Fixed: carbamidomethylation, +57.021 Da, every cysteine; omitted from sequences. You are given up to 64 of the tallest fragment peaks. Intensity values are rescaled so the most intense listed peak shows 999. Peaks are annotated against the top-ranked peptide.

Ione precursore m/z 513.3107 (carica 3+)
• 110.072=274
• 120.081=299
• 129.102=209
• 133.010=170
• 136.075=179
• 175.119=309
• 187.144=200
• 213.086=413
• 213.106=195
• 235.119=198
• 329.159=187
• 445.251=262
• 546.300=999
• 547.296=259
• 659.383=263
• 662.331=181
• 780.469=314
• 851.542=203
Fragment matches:
175.12,y(1)
445.25,y(4)
546.30,y(5)
659.38,y(6)
780.47,b(8)
329.16,y(3)-NH3
120.08,b(2)-NH3^2+
Proposed sequence: VRLIPGSGVITVNGR
Confidence: 0.90
Could also be: none in contention
Modified residues: none; Chemical formula: C67H120N22O19; Calculated monoisotopic mass: 1536.9100 Da; Matched intensity: 51%; Cleavages seen: 5 of 14; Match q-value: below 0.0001; Observed mass: 1536.910 Da; Order not shown by the fragments: V1-G8, V12-G14

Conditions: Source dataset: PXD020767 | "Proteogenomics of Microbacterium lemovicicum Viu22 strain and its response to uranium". The material is from Microbacterium sp. LEw-1055. Conditions of this sample: strain: Viu22. Digested with trypsin. Spectra were acquired on Q Exactive HF.